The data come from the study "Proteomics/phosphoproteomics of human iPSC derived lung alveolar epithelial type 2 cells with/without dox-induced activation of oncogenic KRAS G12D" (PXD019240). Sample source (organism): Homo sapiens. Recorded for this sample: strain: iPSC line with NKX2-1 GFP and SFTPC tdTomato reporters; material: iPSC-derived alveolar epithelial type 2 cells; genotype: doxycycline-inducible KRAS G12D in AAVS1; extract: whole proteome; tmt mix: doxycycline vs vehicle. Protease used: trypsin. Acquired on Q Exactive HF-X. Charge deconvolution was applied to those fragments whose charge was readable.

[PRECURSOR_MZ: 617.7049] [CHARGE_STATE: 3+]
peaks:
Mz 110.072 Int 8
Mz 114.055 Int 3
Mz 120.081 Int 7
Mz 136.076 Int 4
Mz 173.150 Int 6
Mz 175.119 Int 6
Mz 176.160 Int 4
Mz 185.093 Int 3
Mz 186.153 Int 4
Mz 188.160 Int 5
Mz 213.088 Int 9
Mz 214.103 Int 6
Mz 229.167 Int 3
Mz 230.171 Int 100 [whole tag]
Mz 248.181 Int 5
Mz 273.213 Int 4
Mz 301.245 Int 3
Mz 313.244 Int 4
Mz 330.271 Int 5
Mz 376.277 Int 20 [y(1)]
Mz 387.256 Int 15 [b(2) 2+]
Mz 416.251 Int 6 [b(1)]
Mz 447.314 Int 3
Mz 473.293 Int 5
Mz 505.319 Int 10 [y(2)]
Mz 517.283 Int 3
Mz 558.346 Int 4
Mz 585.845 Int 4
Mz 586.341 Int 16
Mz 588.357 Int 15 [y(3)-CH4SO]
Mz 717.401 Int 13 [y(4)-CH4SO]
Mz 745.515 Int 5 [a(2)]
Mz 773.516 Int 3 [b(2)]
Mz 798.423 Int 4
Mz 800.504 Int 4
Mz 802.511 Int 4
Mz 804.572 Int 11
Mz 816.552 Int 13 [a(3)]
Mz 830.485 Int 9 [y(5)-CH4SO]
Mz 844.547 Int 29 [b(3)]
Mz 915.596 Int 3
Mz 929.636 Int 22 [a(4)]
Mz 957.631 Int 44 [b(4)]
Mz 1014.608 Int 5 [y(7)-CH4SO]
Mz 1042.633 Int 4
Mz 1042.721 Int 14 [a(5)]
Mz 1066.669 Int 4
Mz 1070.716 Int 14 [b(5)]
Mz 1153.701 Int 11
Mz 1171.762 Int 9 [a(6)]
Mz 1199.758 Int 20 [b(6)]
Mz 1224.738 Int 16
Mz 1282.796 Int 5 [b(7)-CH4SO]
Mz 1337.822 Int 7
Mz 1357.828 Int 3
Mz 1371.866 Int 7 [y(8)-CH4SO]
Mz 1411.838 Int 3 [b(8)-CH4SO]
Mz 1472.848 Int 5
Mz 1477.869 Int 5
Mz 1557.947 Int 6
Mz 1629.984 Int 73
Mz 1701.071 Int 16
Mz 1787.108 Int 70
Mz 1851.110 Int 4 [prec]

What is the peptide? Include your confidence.
1. [+229.1629]-WK[+229.1629]ALIEM[+15.9949]EK[+229.1629] | secure

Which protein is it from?
Non-POU domain-containing octamer-binding protein (NONO, Q15233), residues 271 to 279.

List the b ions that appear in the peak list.
b1, b2, b3, b4, b5 and b6.

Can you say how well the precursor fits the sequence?
Calculated m/z 617.7054 implies an error of -0.8 ppm.